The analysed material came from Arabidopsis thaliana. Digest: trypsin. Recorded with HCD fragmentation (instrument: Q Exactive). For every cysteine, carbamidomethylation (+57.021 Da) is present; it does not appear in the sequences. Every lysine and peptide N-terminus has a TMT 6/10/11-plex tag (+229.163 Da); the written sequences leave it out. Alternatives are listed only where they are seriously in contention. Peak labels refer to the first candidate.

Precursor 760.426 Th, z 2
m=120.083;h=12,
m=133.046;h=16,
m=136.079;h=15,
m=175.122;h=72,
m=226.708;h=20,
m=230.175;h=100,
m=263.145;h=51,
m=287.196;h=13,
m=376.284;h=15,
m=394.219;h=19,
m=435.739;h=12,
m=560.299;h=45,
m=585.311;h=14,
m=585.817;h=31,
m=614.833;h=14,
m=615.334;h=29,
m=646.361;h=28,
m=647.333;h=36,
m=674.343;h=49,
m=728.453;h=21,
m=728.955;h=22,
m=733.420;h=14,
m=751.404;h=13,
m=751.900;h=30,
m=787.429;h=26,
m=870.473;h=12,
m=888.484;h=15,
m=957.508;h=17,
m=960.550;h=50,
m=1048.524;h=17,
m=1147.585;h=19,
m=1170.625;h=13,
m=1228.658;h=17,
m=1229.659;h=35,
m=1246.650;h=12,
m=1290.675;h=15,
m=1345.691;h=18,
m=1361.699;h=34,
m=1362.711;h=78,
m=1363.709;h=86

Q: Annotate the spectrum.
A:
175.122	y1 +R
733.420	y6
960.550	y8 +NI
287.196	b1 +G
560.299	b4 +SAD
674.343	b5 +N
787.429	b6 +I
888.484	b7 +T
1048.524	b8 +C
1147.585	b9 +V
1246.650	b10 +V
615.334	y5-NH3
870.473	b7-H2O
1228.658	b10-H2O
751.900	parent-NH3^2
133.046	C(cam) immonium
230.175	whole tag

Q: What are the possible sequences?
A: GSADNITCVVVR, 0.99

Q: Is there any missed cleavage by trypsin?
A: Missed sites: 0.

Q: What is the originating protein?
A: Probable protein phosphatase 2C 59 (WIN2, Q8RXV3), residues 267 to 278; number of other genes with the same peptide: 8.